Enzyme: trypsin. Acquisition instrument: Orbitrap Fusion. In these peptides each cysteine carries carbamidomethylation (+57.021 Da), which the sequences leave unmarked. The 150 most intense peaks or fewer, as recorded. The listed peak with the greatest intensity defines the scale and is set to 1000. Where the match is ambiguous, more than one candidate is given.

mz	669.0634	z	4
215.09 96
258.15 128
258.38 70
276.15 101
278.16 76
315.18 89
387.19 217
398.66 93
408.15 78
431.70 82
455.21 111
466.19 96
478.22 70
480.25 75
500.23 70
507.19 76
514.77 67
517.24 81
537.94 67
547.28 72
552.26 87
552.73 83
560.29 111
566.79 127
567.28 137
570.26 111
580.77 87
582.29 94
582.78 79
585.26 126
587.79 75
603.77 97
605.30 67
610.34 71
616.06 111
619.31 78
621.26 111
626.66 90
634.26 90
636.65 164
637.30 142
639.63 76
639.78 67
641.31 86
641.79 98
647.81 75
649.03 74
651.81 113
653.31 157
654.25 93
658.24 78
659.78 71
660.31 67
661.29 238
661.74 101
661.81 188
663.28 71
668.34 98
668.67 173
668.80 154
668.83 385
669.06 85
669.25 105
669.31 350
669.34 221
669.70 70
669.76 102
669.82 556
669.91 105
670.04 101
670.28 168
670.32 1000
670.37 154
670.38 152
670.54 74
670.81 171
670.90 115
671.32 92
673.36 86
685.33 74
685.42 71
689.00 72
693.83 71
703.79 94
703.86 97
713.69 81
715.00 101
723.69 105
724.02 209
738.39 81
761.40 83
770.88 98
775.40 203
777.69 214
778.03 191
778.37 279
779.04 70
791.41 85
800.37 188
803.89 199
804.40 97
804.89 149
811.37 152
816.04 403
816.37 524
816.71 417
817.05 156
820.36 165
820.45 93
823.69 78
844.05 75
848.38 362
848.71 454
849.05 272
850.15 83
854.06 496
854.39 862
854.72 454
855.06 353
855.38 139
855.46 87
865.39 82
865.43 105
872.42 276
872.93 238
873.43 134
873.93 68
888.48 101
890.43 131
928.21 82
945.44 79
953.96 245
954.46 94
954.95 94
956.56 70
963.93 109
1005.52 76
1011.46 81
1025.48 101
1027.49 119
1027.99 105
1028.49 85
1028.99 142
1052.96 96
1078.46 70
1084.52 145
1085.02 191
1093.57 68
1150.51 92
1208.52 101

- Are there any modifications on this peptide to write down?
  Negative.

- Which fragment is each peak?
  y(2) +EK 276.15, y(4) +FE 552.26, y(13)(2+) 803.89, y(14)(2+) +H 872.42, y(15)(2+) +Y 953.96, y(16)(2+) +F 1027.49, y(16)(3+) 685.33, y(17)(2+) +N 1084.52, y(18)(3+) +Y 777.69, y(19)(3+) +D 816.04, y(20)(3+) +N 854.06, y(2)-H2O 258.15, y(3)-H2O 387.19, y(15)-NH3(2+) 945.44, b(17)-NH3(2+) 1052.96, parent(4+) 669.06, y(18)(3+) iso1 778.03, y(18)(3+) iso2 778.37, y(13)(2+) iso1 804.40, y(19)(3+) iso1 816.37, y(19)(3+) iso2 816.71, y(19)(3+) iso3 817.05, y(20)(3+) iso1 854.39, y(20)(3+) iso2 854.72, y(20)(3+) iso3 855.06, y(14)(2+) iso1 872.93, y(14)(2+) iso2 873.43, y(14)(2+) iso3 873.93, y(15)(2+) iso1 954.46, y(15)(2+) iso2 954.95, y(16)(2+) iso1 1027.99, y(16)(2+) iso2 1028.49, y(16)(2+) iso3 1028.99, y(17)(2+) iso1 1085.02

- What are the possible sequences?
  INDYNFYHSIQNRPEMVFEEK
P(correct): 0.99
Competing matches: n/a

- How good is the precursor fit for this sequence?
  Since the calculated m/z is 669.0655, the error works out to -3.2 ppm.